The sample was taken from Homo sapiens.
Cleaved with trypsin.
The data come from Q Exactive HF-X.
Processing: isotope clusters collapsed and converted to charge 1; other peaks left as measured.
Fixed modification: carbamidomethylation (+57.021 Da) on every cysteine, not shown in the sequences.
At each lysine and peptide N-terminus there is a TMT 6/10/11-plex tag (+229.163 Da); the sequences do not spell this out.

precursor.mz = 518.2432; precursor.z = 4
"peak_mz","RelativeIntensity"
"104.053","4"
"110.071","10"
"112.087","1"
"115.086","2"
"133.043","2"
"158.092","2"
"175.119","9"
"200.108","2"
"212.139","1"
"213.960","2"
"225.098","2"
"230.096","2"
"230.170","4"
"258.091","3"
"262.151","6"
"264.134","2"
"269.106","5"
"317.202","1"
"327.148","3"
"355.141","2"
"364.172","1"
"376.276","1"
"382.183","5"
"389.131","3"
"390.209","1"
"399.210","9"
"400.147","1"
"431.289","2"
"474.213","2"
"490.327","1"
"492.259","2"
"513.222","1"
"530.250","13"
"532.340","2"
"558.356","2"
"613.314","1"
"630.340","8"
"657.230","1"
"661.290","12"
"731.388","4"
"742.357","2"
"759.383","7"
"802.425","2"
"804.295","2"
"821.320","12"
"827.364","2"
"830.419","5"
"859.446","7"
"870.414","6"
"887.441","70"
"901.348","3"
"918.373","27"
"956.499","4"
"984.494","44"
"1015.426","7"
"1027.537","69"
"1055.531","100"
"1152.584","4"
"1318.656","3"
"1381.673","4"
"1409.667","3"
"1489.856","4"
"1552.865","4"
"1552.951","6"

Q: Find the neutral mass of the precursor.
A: It is 2068.944 Da, since (m/z − 1.00728) × 4 gives that value.

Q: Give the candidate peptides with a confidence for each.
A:
  ERDEAGPAPPCMMHSR	99%

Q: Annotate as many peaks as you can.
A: imm. M = 104.05, imm. H = 110.07, imm. R-NH3 = 112.09, imm. C(cam) = 133.04, y1-NH3 = 158.09, y1 = 175.12, y3(2+) = 200.11, HS internal = 225.10, PC-CO internal = 230.10, whole tag = 230.17, PC internal = 258.09, y2 = 262.15, MH internal = 269.11, PPC internal = 355.14, y3-NH3 = 382.18, PCM internal = 389.13, y3 = 399.21, MMH internal = 400.15, y4-NH3 = 513.22, y4 = 530.25, b3-NH3 = 613.31, b3 = 630.34, PCMMH internal = 657.23, y5 = 661.29, a4 = 731.39, b4-NH3 = 742.36, b4 = 759.38, a5 = 802.43, y6-NH3 = 804.30, y6 = 821.32, b5 = 830.42, a6 = 859.45, b6-NH3 = 870.41, b6 = 887.44, y7-NH3 = 901.35, y7 = 918.37, a7 = 956.50, b7 = 984.49, y8 = 1015.43, a8 = 1027.54, b8 = 1055.53, b9 = 1152.58, a11 = 1381.67, b11 = 1409.67

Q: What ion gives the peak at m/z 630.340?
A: Peak m/z 630.340 -> b3: the first 3 residues (ERD), charge 1+.

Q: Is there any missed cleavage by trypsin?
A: 1 altogether: after R2.